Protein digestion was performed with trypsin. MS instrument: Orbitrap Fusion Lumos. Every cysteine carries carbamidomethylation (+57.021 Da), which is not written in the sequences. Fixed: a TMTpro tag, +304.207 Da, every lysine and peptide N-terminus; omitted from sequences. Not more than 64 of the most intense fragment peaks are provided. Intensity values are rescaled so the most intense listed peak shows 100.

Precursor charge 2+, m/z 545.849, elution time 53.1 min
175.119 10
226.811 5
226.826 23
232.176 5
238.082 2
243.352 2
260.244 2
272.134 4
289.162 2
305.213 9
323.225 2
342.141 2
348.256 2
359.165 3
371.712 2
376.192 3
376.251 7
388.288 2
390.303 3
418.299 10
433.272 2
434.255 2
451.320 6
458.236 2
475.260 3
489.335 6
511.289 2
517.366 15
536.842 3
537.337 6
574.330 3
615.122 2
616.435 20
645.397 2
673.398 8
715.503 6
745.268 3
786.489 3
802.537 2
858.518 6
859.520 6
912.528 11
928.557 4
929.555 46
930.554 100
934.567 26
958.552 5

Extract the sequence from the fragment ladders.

The uncharged mass of the precursor at m/z 545.849 (2+) is 1089.683 Da.

y ions, from the C-terminus, starting at water plus a proton (19.018):
y1 175.119: +156.101 = R
y2 289.162: +114.043 = N
y3 376.192: +87.030 = S
y4 475.260: +99.068 = V
y5 574.330: +99.070 = V
y6 673.398: +99.068 = V
Between the last y ion and the whole peptide (MH+): 417.29 = L/I with the terminal +304.21

b-ion series, N-terminus onward, starting at 1.007 (a proton):
b1 418.299: +417.292 = L/I with the terminal +304.21
b2 517.366: +99.067 = V
b3 616.435: +99.069 = V
b4 715.503: +99.068 = V
b5 802.537: +87.034 = S
MH+ less water exceeds the last b ion by 270.14, corresponding to a mass that would fit N + R

LVVVSNR is the matched peptide, and its calculated mass is 1089.683 Da. Note that the steps do not separate L from I.

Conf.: 0.99
Interpreted peaks: y1 175.119, y2-NH3 272.134, y2 289.162, whole tag 305.213, y3-NH3 359.165, y3 376.192, a1 390.303, b1 418.299, y4-NH3 458.236, y4 475.260, b2 517.366, parent-H2O++ 536.842, parent-NH3++ 537.337, y5 574.330, b3 616.435, y6 673.398, b4 715.503, b5 802.537